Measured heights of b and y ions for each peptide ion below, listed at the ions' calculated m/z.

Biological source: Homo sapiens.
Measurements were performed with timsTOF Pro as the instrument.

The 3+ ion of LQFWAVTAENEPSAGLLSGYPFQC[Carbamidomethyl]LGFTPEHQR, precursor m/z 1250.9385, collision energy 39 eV
575.298=53 b(4)
646.335=100 b(5)
745.403=65 b(6)
767.379=28 y(6)
917.488=60 b(8)
962.444=15 y(16)++
1046.531=32 b(9)
1104.039=62 y(19)++
1231.600=32 y(22)++
1244.584=79 y(10)
1289.616=13 b(11)
1353.142=49 y(24)++
1417.664=57 y(25)++
1453.182=53 y(26)++
1503.706=79 y(27)++
1544.738=35 b(14)
1553.240=13 y(28)++
1681.799=16 y(30)++

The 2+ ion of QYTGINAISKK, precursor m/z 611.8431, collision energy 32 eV
275.208=55 y(2)
362.240=64 y(3)
393.177=21 b(3)
475.324=73 y(4)
546.361=42 y(5)
660.404=42 y(6)
773.488=51 y(7)
830.509=100 y(8)
931.557=83 y(9)
1076.573=50 b(10)
1094.620=61 y(10)

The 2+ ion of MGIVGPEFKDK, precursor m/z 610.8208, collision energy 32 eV
262.140=12 y(2)
302.153=63 b(3)
401.222=32 b(4)
537.303=55 y(4)
763.398=88 y(6)
820.420=100 y(7)
919.488=73 y(8)
1089.594=70 y(10)

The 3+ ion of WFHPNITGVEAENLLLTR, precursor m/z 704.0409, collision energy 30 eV
276.167=24 y(2)
389.251=32 y(3)
471.214=27 b(3)
477.235=27 b(8)++
502.335=48 y(4)
579.330=31 y(10)++
591.291=47 b(10)++
615.419=100 y(5)
626.809=14 b(11)++
682.310=35 b(5)
691.330=26 b(12)++
729.462=39 y(6)
748.352=50 b(13)++
795.394=14 b(6)
804.894=39 b(14)++
858.504=34 y(7)
861.436=24 b(15)++
888.984=26 y(16)++
896.441=37 b(7)
929.541=21 y(8)
953.463=21 b(8)
962.518=31 y(17)++
968.502=26 b(17)++
1052.531=27 b(9)
1058.584=28 y(9)
1181.574=15 b(10)
1214.674=18 y(11)
1252.611=22 b(11)
1315.722=7 y(12)

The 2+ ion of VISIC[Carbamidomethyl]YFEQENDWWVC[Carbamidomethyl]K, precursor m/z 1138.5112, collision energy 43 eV
300.192=95 b(3)
307.143=100 y(2)
406.212=47 y(3)
413.276=17 b(4)
573.307=40 b(5)
592.291=85 y(4)
736.370=87 b(6)
778.370=92 y(5)
883.438=40 b(7)
893.397=95 y(6)
1007.440=42 y(7)
1012.481=63 b(8)
1136.483=32 y(8)
1140.539=77 b(9)
1264.542=15 y(9)
1269.582=32 b(10)
1393.584=37 y(10)
1498.652=42 b(12)
1540.653=33 y(11)
1684.731=17 b(13)

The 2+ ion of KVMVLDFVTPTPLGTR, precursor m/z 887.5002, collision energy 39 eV
333.188=41 y(3)
359.211=67 b(3)
458.280=54 b(4)
543.325=65 y(5)
571.364=27 b(5)
644.373=29 y(6)
686.391=60 b(6)
741.425=97 y(7)
833.459=50 b(7)
842.473=32 y(8)
932.527=58 b(8)
941.541=78 y(9)
1033.575=68 b(9)
1088.610=100 y(10)
1203.637=81 y(11)
1231.676=46 b(11)
1316.721=13 y(12)
1415.789=27 y(13)
1546.830=12 y(14)

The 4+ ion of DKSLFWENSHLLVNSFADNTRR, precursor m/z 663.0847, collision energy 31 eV
244.129=99 b(2)
331.172=39 y(5)++
540.763=32 y(9)++
546.311=75 y(4)
590.297=76 y(10)++
591.314=47 b(5)
622.788=100 b(10)++
646.839=78 y(11)++
703.381=88 y(12)++
732.375=43 y(6)
771.910=76 y(13)++
872.448=76 y(15)++
936.969=83 y(16)++
1030.009=43 y(17)++
1103.543=56 y(18)++

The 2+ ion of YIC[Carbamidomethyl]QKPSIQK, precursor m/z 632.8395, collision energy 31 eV
277.155=18 b(2)
437.185=29 b(3)
475.287=51 y(4)
565.244=41 b(4)
572.340=25 y(5)
693.339=100 b(5)
700.435=48 y(6)
790.392=25 b(6)
828.494=38 y(7)
877.424=58 b(7)
988.524=83 y(8)
990.508=11 b(8)
1118.566=42 b(9)

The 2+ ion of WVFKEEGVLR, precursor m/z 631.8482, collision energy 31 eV
286.155=100 b(2)
288.203=86 y(2)
444.293=68 y(4)
573.336=99 y(5)
702.378=64 y(6)
819.404=10 b(6)
830.473=49 y(7)
975.493=23 b(8)
977.541=95 y(8)
1076.610=29 y(9)

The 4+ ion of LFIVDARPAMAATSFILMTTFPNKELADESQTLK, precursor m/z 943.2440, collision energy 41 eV
261.160=54 b(2)
374.244=100 b(3)
446.225=55 y(8)++
456.769=48 b(8)++
473.312=20 b(4)
576.335=86 y(5)
593.326=26 b(11)++
628.845=66 b(12)++
659.376=19 b(6)
679.368=72 b(13)++
688.357=22 y(12)++
705.378=44 y(6)
736.883=64 y(13)++
796.419=24 b(15)++
820.405=10 y(7)
860.941=27 y(15)++
911.465=58 y(16)++
976.985=41 y(17)++
1033.527=65 y(18)++
1090.069=49 y(19)++
1133.568=11 y(10)
1163.604=45 y(20)++
1185.645=41 b(11)
1207.120=52 y(21)++
1256.682=33 b(12)
1257.643=19 y(22)++
1472.759=20 y(13)
1591.815=11 y(29)++
1591.830=26 b(15)

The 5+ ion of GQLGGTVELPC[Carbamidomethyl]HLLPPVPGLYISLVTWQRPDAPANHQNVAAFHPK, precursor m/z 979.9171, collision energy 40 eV
186.087=100 b(2)
356.193=17 b(4)
514.262=24 b(6)
625.303=52 b(12)++
670.367=56 y(6)
738.387=40 b(14)++
751.387=32 y(14)++
835.440=35 b(16)++
855.457=58 b(9)
884.974=30 b(17)++
1011.537=31 y(9)
1092.546=89 y(19)++
1143.070=26 y(20)++
1249.599=38 b(12)
1333.676=35 y(12)
1430.736=39 y(25)++
1475.767=23 b(14)
1501.766=31 y(14)

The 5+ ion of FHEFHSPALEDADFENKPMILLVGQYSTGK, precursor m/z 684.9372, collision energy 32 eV
285.135=31 b(2)
392.214=76 y(4)
420.217=68 y(8)++
477.217=41 b(8)++
533.759=95 b(9)++
555.277=54 y(5)
598.280=54 b(10)++
683.336=30 y(6)
698.305=39 b(5)
740.357=100 y(7)
748.826=10 b(13)++
785.337=23 b(6)
839.426=89 y(8)
943.903=22 b(16)++
1056.477=41 b(18)++
1066.510=23 b(9)
1113.559=11 y(20)++
1235.081=21 b(21)++
1643.713=13 b(14)